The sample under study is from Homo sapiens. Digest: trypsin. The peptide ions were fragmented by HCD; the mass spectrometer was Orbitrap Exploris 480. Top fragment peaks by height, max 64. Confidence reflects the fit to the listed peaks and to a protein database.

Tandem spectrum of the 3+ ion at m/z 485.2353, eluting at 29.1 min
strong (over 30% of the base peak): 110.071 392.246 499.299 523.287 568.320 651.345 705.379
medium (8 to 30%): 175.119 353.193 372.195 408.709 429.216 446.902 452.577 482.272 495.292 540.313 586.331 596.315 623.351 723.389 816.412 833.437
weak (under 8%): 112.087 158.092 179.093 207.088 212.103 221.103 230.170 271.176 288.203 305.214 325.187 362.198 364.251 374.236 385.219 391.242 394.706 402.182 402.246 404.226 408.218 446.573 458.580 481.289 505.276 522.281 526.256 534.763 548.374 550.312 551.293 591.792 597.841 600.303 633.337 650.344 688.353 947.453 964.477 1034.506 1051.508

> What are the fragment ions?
{"y1+": 175.119, "y2+": 288.203, "y3+": 402.246, "y4+": 499.299, "y6++": 402.182, "b1+": 392.246, "b2+": 523.287, "b3+": 651.345, "b4++": 394.706, "y1-NH3+": 158.092, "y2-NH3+": 271.176, "y3-NH3+": 385.219, "y4-H2O+": 481.289, "y4-NH3+": 482.272, "y5-H3PO4+": 568.320, "y6-H3PO4+": 705.379, "y6-H3PO4++": 353.193, "y7-H3PO4+": 833.437, "y8-H3PO4+": 964.477, "b2-H2O+": 505.276, "b3-H2O+": 633.337, "b5-H3PO4++": 429.216, "b7-H3PO4++": 534.763, "a1+": 364.251, "a2+": 495.292, "a3+": 623.351, "precursor-H3PO4+++": 452.577, "internal PN": 212.103, "internal PNL": 325.187, "imm. H": 110.071, "imm. R-NH3": 112.087, "intact tag": 305.214}

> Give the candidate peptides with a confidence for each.
(+304.21)-SMQHS(+79.97)PNLR [very strong]

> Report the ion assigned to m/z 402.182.
For m/z 402.182, the assignment is y6++: the last 6 residues (HSPNLR), charge 2+.